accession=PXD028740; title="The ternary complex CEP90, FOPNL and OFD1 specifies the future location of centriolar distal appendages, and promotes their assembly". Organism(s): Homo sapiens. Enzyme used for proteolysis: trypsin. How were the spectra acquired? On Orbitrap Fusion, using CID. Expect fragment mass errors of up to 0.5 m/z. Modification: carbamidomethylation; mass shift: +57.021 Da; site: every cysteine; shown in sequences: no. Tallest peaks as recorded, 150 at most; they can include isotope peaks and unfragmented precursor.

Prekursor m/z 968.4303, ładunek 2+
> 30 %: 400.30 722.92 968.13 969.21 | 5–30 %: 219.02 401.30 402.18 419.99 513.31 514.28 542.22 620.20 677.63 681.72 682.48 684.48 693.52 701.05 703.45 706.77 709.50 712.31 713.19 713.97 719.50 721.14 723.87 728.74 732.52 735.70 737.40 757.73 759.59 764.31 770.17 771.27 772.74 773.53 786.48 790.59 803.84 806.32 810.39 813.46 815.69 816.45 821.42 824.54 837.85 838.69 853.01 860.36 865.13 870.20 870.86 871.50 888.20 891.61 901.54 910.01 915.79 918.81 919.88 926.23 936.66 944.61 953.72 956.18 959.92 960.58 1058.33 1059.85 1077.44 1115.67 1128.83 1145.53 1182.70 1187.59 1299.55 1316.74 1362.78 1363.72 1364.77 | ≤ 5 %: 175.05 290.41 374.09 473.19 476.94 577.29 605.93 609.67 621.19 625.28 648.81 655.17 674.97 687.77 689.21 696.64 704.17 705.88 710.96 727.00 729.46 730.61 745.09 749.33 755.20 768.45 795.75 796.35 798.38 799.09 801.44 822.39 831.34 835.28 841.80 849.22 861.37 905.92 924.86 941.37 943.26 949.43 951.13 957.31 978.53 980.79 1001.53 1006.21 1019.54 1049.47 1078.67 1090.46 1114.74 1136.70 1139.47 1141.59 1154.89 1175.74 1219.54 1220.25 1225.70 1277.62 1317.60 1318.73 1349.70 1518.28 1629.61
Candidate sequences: {"M(ox)AAENSEEGNTCIIPQR": "secure, 99%"}
PTMs: oxidation on M1 | Formula: C76H126N24O31S2 | Backbone bonds with an ion: 10 of 16 | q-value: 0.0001 | Protein match: Isoform 3 of Ligand-dependent corepressor (LCOR, Q96JN0-3) | Protein positions: 325-341 | Protein's organism: Homo sapiens | Observed mass: 1934.846 Da
Assigned peaks: y3 400.30, y4 513.31, y12-H2O 2+ 693.52, a7 721.14, y11 1316.74, y9 1058.33, y10 1187.59, b8-H2O 860.36, b6 620.20, y6 786.48, b2 219.02, y8 1001.53, b10 1049.47, b7 749.33, y6-H2O 768.45, y1 175.05, y11 13C 1317.60